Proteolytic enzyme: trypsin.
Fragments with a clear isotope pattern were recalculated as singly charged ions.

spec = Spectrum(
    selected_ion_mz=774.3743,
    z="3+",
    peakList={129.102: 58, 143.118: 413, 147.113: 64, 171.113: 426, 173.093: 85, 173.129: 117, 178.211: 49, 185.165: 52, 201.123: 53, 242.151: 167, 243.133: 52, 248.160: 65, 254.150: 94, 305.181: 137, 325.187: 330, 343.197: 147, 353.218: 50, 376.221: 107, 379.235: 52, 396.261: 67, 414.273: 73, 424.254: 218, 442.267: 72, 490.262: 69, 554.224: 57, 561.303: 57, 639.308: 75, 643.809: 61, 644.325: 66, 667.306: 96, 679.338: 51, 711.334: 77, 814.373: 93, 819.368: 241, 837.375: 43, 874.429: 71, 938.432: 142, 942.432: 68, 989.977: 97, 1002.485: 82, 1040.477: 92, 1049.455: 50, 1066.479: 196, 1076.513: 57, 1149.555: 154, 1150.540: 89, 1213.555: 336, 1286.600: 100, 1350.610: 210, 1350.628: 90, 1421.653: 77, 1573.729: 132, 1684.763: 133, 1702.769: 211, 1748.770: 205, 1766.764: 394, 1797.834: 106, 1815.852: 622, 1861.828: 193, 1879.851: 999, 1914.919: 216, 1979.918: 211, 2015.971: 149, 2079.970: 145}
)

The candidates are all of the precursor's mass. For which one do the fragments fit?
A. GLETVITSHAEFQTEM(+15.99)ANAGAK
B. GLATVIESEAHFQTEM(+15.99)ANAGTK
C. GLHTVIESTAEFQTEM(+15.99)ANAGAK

Choice B (GLATVIESEAHFQTEM(+15.99)ANAGTK).

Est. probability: 99%
Peak assignments: 129.102 y1-H2O, 143.118 a2, 147.113 y1, 171.113 b2, 173.093 AT internal, 173.129 TV-CO internal, 201.123 TV internal, 242.151 b3, 243.133 IE internal, 248.160 y2, 305.181 y3, 325.187 b4-H2O, 343.197 b4, 376.221 y4, 414.273 a5, 424.254 b5-H2O, 442.267 b5, 490.262 y5, 561.303 y6, 667.306 y12-NH3++, 711.334 y13++, 819.368 y15++, 837.375 y8, 874.429 y9-CH4SO, 938.432 y9, 989.977 y18++, 1002.485 y10-CH4SO, 1040.477 y19++, 1049.455 y10-NH3, 1066.479 y10, 1149.555 y11-CH4SO, 1213.555 y11, 1350.610 y12, 1421.653 y13, 1573.729 y15-CH4SO, 1702.769 y16-CH4SO, 1748.770 y16-H2O, 1766.764 y16, 1815.852 y17-CH4SO, 1861.828 y17-H2O, 1879.851 y17, 1914.919 y18-CH4SO, 2015.971 y19-CH4SO, 2079.970 y19